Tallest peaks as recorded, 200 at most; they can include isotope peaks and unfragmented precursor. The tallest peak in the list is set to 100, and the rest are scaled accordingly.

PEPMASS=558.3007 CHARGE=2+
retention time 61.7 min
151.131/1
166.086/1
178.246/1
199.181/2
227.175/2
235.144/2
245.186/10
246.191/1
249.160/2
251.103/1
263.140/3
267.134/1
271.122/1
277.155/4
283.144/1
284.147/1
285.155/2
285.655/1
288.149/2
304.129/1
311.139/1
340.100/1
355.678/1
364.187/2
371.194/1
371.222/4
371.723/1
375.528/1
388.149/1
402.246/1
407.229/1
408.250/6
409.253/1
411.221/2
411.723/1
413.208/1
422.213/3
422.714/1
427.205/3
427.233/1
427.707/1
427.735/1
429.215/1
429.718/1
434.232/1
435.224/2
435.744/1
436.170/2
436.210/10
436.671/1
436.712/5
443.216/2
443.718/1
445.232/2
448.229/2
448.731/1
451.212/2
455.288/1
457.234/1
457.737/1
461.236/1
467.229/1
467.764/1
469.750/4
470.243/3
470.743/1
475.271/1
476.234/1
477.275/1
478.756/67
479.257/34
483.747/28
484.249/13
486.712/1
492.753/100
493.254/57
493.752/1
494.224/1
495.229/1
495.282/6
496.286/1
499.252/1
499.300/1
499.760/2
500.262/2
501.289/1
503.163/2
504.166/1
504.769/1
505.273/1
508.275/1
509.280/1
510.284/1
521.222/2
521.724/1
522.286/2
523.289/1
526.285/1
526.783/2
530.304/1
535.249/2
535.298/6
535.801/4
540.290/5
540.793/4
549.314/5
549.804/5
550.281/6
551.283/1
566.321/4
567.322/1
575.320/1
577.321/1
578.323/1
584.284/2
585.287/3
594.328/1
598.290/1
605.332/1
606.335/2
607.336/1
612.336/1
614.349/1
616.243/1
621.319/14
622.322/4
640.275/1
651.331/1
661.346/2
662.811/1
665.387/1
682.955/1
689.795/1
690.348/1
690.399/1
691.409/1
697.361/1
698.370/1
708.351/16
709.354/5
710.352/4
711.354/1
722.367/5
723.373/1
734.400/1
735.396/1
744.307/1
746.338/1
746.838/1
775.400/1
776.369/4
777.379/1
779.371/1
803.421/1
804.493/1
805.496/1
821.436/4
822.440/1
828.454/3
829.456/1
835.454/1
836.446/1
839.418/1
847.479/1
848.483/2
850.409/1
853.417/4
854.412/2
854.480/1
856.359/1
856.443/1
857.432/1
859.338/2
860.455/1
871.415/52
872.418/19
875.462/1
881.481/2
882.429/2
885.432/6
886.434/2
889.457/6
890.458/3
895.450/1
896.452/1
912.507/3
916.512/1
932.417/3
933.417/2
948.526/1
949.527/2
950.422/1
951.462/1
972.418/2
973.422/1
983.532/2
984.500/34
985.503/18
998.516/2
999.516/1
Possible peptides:
1. MRYVASYLL 0.99
Elemental formula: C52H82N12O13S
Monoisotopic mass: 1114.5845 Da
Error: +2.1 ppm
Matched intensity: 58%
Bond coverage: 7 of 8
Source protein: Large ribosomal subunit protein P2 (RPLP2, P05387)
Protein positions: 1-9
Neutral mass: 1114.587 Da
Order not shown by the fragments: M1-R2
Annotation:
YV-CO internal	235.144
y2	245.186
y2 13C	246.191
YL-CO internal	249.160
SY internal	251.103
YV internal	263.140
b4-NH3^2+	267.134
b2-NH3	271.122
YL internal	277.155
b2	288.149
SYL internal	364.187
y3	408.250
y3 13C	409.253
b7-H2O^2+	427.205
b7-H2O^2+ 13C	427.707
ASYL internal	435.224
b7^2+	436.210
b7^2+ 13C	436.712
b3	451.212
y4-H2O	477.275
b8-H2O^2+	483.747
b8-H2O^2+ 13C	484.249
b8^2+	492.753
b8^2+ 13C	493.254
b8^2+ 13C2	493.752
y4	495.282
y4 13C	496.286
a4	522.286
a4 13C	523.289
b4	550.281
b4 13C	551.283
y5	566.321
y5 13C	567.322
b5	621.319
b5 13C	622.322
y6	665.387
b6	708.351
b6 13C	709.354
b6 13C2	710.352
b6 13C3	711.354
y7	828.454
y7 13C	829.456
b7	871.415
b7 13C	872.418
b8	984.500
b8 13C	985.503
Probably co-isolated: LLLDMQNRL, 2+, precursor 558.32. Ions: b2 227.175, y3 402.246, b4 455.288, y4 530.304, y5 661.346, y6 776.369, y7 889.457

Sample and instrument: This sample is of Homo sapiens origin. The sample: material: CD34-enriched hematopoietic progenitor cells from mobilized blood; clinical group: benign (no hematological malignancy); extract: HLA class I peptides (W6/32 immunoaffinity); method: nano-LC-MS/MS, Orbitrap Fusion Lumos, CID, positive. Was there a digestion step? No, the peptides were measured without protease treatment. Precursor fragmentation: CID.